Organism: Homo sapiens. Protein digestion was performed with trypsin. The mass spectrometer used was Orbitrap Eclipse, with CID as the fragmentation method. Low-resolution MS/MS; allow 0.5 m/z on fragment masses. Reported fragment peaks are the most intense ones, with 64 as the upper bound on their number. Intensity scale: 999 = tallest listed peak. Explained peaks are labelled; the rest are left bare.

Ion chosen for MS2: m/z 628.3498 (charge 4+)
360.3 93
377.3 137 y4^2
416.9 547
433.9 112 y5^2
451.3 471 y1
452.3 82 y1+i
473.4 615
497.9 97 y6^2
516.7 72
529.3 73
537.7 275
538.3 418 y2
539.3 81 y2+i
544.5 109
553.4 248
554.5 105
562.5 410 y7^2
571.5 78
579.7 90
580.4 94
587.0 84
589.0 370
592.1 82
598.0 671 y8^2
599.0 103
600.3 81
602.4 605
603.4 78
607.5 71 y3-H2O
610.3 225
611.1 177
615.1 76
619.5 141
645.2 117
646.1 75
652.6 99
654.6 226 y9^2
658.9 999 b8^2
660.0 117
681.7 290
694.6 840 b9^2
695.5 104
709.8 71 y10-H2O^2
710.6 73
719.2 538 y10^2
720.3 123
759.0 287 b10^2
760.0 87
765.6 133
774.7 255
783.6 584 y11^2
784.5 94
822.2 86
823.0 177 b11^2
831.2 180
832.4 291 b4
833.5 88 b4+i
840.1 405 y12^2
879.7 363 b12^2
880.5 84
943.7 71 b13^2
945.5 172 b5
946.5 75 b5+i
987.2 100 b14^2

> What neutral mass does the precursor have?
With 1.00728 as the proton mass, (m/z − 1.00728) × 4 = 2509.370 Da.

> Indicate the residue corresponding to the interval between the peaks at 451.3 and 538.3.
Difference 87.0, in line with serine (S) (residue mass 87.0).

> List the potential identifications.
[+304.2071]-WNNLLEEIAEQLQSSK[+304.2071]
Probability correct: 0.99

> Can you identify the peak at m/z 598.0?
The peak at m/z 598.0 is assigned to y8^2, which represents the last 8 residues (AEQLQSSK), charge 2+.

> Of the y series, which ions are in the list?
y1, y2, y4, y5, y6, y7, y8, y9, y10, y11 and y12.